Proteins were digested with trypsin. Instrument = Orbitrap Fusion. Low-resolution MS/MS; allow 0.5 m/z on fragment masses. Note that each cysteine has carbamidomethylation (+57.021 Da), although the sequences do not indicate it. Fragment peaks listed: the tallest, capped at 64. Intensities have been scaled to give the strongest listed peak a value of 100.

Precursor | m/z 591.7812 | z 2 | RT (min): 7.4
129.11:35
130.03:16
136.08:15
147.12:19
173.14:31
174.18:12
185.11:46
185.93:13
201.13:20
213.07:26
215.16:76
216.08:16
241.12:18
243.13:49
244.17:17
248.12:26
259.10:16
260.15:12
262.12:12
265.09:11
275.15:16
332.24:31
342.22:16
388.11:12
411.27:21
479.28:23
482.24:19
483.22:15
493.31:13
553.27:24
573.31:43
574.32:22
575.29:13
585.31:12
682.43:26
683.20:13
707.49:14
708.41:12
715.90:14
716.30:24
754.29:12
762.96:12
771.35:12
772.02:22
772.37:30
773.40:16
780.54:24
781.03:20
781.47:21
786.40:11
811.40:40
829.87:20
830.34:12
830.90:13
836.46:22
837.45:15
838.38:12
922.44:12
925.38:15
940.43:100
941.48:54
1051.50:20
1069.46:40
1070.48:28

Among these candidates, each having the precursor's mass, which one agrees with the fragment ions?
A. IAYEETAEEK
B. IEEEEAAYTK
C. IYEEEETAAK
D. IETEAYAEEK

B, sequence IEEEEAAYTK. The b and y ions that match come to 4 for A, 11 for B, 3 for C and 5 for D.

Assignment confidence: 0.99
What each peak is: {"147.12": "y1", "248.12": "y2", "411.27": "y3", "482.24": "y4", "553.27": "y5", "682.43": "y6", "811.40": "y7", "940.43": "y8", "1069.46": "y9", "243.13": "b2", "772.37": "b7", "129.11": "y1-H2O", "922.44": "y8-H2O", "1051.50": "y9-H2O", "754.29": "b7-H2O", "215.16": "a2", "136.08": "imm. Y", "773.40": "b7 isotope", "941.48": "y8 isotope", "1070.48": "y9 isotope"}